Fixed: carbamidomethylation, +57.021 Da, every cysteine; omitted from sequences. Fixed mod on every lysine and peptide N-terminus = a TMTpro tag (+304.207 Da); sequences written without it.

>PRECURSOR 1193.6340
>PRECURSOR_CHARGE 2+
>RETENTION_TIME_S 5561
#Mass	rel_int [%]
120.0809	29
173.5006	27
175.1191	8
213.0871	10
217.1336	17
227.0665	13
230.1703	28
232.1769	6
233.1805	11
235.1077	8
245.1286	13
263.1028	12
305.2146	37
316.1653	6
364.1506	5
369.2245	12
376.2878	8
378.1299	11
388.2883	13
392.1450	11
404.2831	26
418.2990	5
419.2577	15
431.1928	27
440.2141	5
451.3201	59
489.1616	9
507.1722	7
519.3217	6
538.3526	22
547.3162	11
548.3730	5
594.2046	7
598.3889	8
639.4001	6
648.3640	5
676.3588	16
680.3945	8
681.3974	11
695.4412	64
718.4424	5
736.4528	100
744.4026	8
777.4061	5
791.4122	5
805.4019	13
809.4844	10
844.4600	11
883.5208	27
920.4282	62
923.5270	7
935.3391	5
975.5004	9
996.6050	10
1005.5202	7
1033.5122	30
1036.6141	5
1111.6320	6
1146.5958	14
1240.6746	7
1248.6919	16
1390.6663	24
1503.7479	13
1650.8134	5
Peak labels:
* 451.3201 = y1
* 538.3526 = y2
* 639.4001 = y3
* 736.4528 = y4
* 883.5208 = y5
* 996.6050 = y6
* 1111.6320 = y7
* 1240.6746 = y8
* 419.2577 = b1
* 547.3162 = b2
* 676.3588 = b3
* 805.4019 = b4
* 920.4282 = b5
* 1033.5122 = b6
* 1146.5958 = b7
* 1390.6663 = b9
* 1503.7479 = b10
* 1650.8134 = b11
* 718.4424 = y4-H2O
* 975.5004 = y14-H2O²⁺
* 519.3217 = a2
* 648.3640 = a3
* 777.4061 = a4
* 1005.5202 = a6
* 217.1336 = int. FP-CO
* 245.1286 = int. FP
* 120.0809 = immonium F
* 305.2146 = cleaved tag
Best candidate: NQEEDIIEDLFPTSK
Conf.: secure, 99%
Mods: only the fixed ones | Formula: C93[13C]14H170N20[15N]4O36 | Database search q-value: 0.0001 | Protein: X-ray repair cross-complementing protein 5 (Q8VIB0) | Position in protein: 418-432 | Measured neutral mass: 2385.253 Da

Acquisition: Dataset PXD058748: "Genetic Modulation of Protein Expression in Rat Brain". Sampled organism(s): Rattus norvegicus. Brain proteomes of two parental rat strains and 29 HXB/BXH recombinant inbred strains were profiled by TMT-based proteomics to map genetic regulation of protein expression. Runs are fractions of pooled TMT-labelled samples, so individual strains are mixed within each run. Experimental condition: material: whole brain. The digesting enzyme was trypsin. Fragmentation by HCD; spectra measured on Orbitrap Fusion.